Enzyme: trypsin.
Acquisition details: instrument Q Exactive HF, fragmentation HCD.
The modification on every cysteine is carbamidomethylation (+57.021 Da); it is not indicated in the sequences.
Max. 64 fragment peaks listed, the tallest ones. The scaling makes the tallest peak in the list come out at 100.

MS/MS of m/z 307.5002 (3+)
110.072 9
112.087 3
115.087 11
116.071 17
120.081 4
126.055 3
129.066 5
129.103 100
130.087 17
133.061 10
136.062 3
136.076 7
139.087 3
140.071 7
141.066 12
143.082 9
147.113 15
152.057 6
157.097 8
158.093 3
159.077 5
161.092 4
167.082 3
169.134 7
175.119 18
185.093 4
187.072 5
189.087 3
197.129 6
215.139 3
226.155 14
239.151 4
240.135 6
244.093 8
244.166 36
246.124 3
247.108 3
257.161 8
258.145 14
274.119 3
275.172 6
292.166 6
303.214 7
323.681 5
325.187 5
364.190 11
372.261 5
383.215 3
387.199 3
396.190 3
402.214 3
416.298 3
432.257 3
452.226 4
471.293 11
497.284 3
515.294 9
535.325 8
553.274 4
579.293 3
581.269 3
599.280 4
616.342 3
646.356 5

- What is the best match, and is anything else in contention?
  AADQYKPK 99%

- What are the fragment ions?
  115.087 a2, 129.103 y1-H2O, 130.087 y1-NH3, 136.076 Y immonium, 143.082 b2, 147.113 y1, 226.155 y2-H2O, 244.166 y2, 323.681 y5-NH3^2, 372.261 y3, 535.325 y4, 646.356 y5-NH3

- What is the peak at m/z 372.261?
  At m/z 372.261 the ion is y3, which denotes the last 3 residues (KPK), charge 1+.

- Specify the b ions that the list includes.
  b2.

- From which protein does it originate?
  Fatty acid synthase (Fasn, P19096), residues 2422 to 2429.